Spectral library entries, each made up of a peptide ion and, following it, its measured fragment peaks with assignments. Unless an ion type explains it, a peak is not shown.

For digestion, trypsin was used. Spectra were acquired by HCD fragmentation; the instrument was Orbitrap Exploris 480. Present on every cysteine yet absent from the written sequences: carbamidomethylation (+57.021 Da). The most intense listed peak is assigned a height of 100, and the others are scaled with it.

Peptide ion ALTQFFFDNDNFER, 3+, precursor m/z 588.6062
101.071	13	Q immonium
102.055	8	E immonium
120.081	100	F immonium
157.133	21	a2
175.118	15	y1
185.128	14	b2
304.161	8	y2
377.181	12	internal TQF
396.227	5	b4-H2O
397.210	7	b4-NH3
414.231	8	b4
451.230	11	y3
561.307	6	b5
565.273	13	y4
680.290	10	y5
794.335	11	y6
892.332	7	y7-NH3
909.365	16	y7
Conf.: secure, 99%

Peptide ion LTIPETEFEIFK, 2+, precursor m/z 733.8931
120.081	10	F immonium
129.102	8	y1-H2O
130.086	3	y1-NH3
147.113	8	y1
183.149	5	internal IP-CO
187.144	18	a2
197.128	30	b2-H2O
199.108	8	internal PE-CO
211.144	4	internal IP
215.139	34	b2
227.102	15	internal PE
294.181	7	y2
310.212	26	b3-H2O
328.150	4	internal PET
407.264	5	y3
457.193	4	internal PETE
536.308	4	y4
561.280	5	y9-H2O^2
570.284	37	y9^2
604.262	2	internal PETEF
626.824	5	y10^2
683.377	6	y5
913.466	20	y7
1024.503	2	y8-H2O
1042.510	12	y8
1121.553	2	y9-H2O
1139.562	100	y9
1252.649	7	y10
Conf.: secure, 99%

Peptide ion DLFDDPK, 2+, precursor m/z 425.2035
120.081	33	F immonium
129.102	10	y1-H2O
130.086	2	y1-NH3
147.113	9	y1
201.123	100	a2
226.155	7	y2-H2O
229.118	16	b2
233.164	5	internal LF-CO
244.165	69	y2
261.160	2	internal LF
359.192	3	y3
474.219	8	y4
621.282	41	y5
Conf.: secure, 99%